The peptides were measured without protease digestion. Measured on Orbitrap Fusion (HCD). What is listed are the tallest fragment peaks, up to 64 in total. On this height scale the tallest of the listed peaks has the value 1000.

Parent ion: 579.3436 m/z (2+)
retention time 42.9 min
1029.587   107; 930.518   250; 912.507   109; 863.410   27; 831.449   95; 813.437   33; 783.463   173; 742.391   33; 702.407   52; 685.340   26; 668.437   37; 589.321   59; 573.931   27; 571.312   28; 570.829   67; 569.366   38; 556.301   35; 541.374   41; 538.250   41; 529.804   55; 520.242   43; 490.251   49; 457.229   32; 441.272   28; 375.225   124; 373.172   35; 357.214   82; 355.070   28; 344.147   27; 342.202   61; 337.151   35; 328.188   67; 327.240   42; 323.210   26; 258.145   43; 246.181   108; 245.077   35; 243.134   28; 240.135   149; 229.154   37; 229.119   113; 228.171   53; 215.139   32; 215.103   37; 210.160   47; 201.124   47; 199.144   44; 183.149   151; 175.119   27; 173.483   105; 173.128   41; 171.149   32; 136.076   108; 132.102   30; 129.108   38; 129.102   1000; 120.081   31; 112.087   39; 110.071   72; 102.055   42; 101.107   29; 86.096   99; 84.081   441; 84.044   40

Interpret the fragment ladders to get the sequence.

The 2+ precursor at m/z 579.3436 corresponds to a neutral mass of 1156.673 Da.

The y ladder begins at 19.018 (water plus a proton) and is read from the C-terminus:
y2 246.181: +227.163 = a gap that may be K + V (this step gives no order)
y3 375.225: +129.044 = E
y4 490.251: +115.026 = D
y5 589.321: +99.070 = V
y6 702.407: +113.086 = L/I
y7 831.449: +129.042 = E
y8 930.518: +99.069 = V
y9 1029.587: +99.069 = V
From the end of the y ladder to the whole peptide (MH+): 128.09 = K

From a start of one proton (1.007), the b ions read from the N-terminal end:
b2 228.171: +227.164 = a gap that may be K + V (this step gives no order)
b3 327.240: +99.069 = V
b5 569.366: +242.126 = a gap that may be E + L/I, or K + N (this step gives no order)
b6 668.437: +99.071 = V
b7 783.463: +115.026 = D
b8 912.507: +129.044 = E
Delta mass, final b ion to full peptide (MH+ minus water): 227.16 = a gap that may be K + V (this step gives no order)

Together the steps give KVVELVDE[227.163], with each open stretch written as its mass. Any L could be I.

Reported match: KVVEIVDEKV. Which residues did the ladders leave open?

The gap of 227.163 is KV, calculated 227.163.
Peptide mass: 1156.670 Da (calculated).

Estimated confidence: 99%
Assigned peaks: {"84.044": "E-H2O immonium", "84.081": "K-NH3 immonium", "86.096": "L/I immonium", "101.107": "a(1)", "102.055": "E immonium", "210.160": "b(2)-H2O", "228.171": "b(2)", "229.154": "y(2)-NH3", "246.181": "y(2)", "327.240": "b(3)", "328.188": "internal-VVE", "342.202": "internal-VEI", "344.147": "internal-VDE", "357.214": "y(3)-H2O", "373.172": "internal-DEK", "375.225": "y(3)", "441.272": "internal-VVEI", "457.229": "internal-EIVD", "490.251": "y(4)", "541.374": "a(5)", "569.366": "b(5)", "570.829": "parent-NH3++", "571.312": "y(5)-H2O", "589.321": "y(5)", "668.437": "b(6)", "702.407": "y(6)", "783.463": "b(7)", "813.437": "y(7)-H2O", "831.449": "y(7)", "912.507": "b(8)", "930.518": "y(8)", "1029.587": "y(9)"}